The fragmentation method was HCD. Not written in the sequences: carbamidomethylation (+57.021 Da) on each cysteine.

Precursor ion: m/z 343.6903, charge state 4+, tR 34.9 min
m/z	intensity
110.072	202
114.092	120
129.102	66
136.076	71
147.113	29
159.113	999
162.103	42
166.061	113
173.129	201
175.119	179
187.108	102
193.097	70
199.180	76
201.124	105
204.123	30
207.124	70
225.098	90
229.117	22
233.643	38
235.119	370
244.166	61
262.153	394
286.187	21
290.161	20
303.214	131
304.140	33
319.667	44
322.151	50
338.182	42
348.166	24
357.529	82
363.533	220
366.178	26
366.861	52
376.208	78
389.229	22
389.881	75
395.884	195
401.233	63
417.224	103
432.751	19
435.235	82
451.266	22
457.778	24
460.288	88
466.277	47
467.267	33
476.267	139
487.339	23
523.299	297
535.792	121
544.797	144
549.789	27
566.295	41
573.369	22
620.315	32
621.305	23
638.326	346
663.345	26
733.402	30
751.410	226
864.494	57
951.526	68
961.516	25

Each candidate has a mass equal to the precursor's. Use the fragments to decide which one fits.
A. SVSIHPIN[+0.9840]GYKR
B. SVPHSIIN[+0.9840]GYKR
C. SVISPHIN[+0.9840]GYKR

The answer is B, SVPHSIIN[+0.9840]GYKR. Matched ions (b and y): 12 for A, 18 for B and 12 for C.

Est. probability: 0.99
Identified fragments: 175.119 y1; 303.214 y2; 466.277 y3; 233.643 y3^2+; 523.299 y4; 262.153 y4^2+; 638.326 y5; 319.667 y5^2+; 751.410 y6; 376.208 y6^2+; 864.494 y7; 432.751 y7^2+; 951.526 y8; 476.267 y8^2+; 544.797 y9^2+; 363.533 y9^3+; 395.884 y10^3+; 187.108 b2; 286.187 y2-17; 621.305 y5-17; 535.792 y9-18^2+; 159.113 a2; 173.129 int(SI-28); 201.124 int(SI); 207.124 int(PH-28); 225.098 int(HS); 229.117 int(IN[+0.9840]); 235.119 int(PH); 304.140 int(PHS-18); 322.151 int(PHS); 338.182 int(HSI); 435.235 int(PHSI); 451.266 int(HSII); 663.345 int(PHSIIN[+0.9840]); 110.072 imm(H); 136.076 imm(Y)